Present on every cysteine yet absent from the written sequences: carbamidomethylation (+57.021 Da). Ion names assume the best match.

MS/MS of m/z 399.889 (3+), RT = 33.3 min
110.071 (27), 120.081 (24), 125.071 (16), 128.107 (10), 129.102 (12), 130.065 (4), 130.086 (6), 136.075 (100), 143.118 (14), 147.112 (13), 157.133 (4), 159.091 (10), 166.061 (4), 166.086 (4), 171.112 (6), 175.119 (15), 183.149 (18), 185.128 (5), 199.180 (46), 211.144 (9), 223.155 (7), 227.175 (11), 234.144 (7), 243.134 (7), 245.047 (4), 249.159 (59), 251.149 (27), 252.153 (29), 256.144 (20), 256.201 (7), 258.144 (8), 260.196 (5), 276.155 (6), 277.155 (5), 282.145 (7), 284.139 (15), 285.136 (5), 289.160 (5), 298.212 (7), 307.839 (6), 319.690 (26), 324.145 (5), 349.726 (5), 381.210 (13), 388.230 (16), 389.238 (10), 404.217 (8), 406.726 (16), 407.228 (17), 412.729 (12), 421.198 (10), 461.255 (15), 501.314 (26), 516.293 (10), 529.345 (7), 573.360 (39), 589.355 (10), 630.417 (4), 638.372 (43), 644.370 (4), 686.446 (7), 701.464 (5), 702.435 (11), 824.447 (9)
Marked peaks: imm. H = 110.071 | imm. Y = 136.075 | imm. W = 159.091 | y1 = 175.119 | int IP-CO = 183.149 | int IP = 211.144 | int HI-CO = 223.155 | a2 = 249.159 | int HI = 251.149 | int PW-CO = 256.144 | b2 = 277.155 | int PW = 284.139 | y2 = 289.160 | y7^3 = 307.839 | y5^2 = 319.690 | int WH = 324.145 | y3 = 388.230 | y6-NH3^2 = 404.217 | y6^2 = 412.729 | int PWH = 421.198 | y7^2 = 461.255 | y4 = 501.314 | y5 = 638.372 | y6 = 824.447
Match: YIPWHIVNR
Reliability: 99%
Modifications: none; Monoisotopic mass: 1196.6455 Da; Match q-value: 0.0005

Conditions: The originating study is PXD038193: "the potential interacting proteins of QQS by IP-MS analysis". Origin (species): Arabidopsis thaliana. Recorded for this sample: material: anthers; time: flower stage 12-15; genotype: wild type; extract: anti-FLAG immunoprecipitation. Enzyme used for proteolysis: trypsin. Spectra from LTQ, fragmentation method HCD.